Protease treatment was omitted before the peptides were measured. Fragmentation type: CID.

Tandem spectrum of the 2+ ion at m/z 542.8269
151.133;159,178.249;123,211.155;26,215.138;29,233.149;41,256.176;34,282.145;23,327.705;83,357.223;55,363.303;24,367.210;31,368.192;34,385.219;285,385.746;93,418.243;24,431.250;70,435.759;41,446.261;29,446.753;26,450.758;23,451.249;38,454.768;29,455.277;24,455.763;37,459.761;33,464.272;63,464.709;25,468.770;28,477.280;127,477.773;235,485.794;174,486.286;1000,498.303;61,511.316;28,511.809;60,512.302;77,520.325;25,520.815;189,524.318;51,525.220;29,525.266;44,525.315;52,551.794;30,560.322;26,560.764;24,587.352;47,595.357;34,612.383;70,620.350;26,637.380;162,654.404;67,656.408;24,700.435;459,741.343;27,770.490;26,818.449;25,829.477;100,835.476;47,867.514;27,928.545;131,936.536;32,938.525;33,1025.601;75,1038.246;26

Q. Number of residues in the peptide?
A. It contains 9 residues.

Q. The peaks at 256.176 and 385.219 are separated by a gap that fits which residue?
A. The gap comes to 129.043. The residue that fits is glutamate (E), residue mass 129.043.

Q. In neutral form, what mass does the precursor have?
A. Evaluating 2 × (m/z − 1.00728) gives 1083.639 Da.

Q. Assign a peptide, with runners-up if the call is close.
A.
1. RVELRPTTL: high, 99%

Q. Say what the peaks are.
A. {"y2-H2O": 215.138, "y2": 233.149, "b2": 256.176, "b5++": 327.705, "a3": 357.223, "b3-H2O": 367.210, "b3-NH3": 368.192, "b3": 385.219, "b7-NH3++": 418.243, "y4": 431.250, "b8-NH3++": 468.770, "b8++": 477.280, "b4": 498.303, "y5": 587.352, "b5-NH3": 637.380, "b5": 654.404, "y6": 700.435, "y7": 829.477, "b7-NH3": 835.476, "y8": 928.545}

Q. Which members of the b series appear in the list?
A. b2, b3, b4, b5 and b8.

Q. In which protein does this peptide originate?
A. Uncharacterized protein C15orf39 (C15orf39, Q6ZRI6), residues 870 to 878.

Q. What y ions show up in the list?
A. y2, y4, y5, y6, y7 and y8.

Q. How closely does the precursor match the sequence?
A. The calculated m/z equals 542.8273; accordingly, the error equals -0.7 ppm.